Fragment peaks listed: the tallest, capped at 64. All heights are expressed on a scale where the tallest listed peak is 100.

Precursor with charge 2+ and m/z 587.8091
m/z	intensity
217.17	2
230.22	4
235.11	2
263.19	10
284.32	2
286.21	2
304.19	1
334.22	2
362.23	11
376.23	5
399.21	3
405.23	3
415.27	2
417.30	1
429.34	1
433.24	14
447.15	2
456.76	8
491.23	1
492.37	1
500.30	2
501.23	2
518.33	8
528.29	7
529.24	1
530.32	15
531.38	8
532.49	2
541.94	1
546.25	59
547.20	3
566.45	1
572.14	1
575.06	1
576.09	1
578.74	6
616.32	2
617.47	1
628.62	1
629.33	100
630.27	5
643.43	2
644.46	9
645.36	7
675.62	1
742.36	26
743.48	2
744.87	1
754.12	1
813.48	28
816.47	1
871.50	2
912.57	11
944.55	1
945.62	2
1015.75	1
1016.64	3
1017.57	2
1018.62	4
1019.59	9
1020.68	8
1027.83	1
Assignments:
a2	235.11
b2	263.19
y2-18	286.21
a3	334.22
b3	362.23
y3-18	399.21
a4	405.23
b4-18	415.27
b4	433.24
y8(2+)	456.76
a5	518.33
b5-18	528.29
b5-18+i	529.24
b5	546.25
b5+i	547.20
prec-18(2+)	578.74
y5	629.33
y5+i	630.27
y6	742.36
y6+i	743.48
y7	813.48
y8	912.57
Matches:
  FDVALPDIER (very high, 99%)
Formula: C53H83N13O17
Calculated mass: 1173.6030 Da
Error: +0.6 ppm
Matched intensity: 73%
Bonds covered: 4 of 9
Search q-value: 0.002
Observed mass: 1173.604 Da

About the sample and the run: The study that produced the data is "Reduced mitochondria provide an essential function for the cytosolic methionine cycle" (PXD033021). Sample from Paratrimastix pyriformis. Differential centrifugation fractions (9 pellets plus cytosol); SP3 trypsin digestion; TMT10plex labelling; pooled and high-pH reversed-phase fractionated into 8 fractions; nanoLC on 50 cm EASY-Spray column, Orbitrap Fusion SPS-MS3. Experimental condition: material: cells; tmt channels: differential centrifugation subcellular fractions (LOPIT). The peptides come from proteins digested with trypsin. The instrument was Orbitrap Fusion, and the fragmentation method was CID. Fragment masses are of low resolution, good to about 0.5 m/z.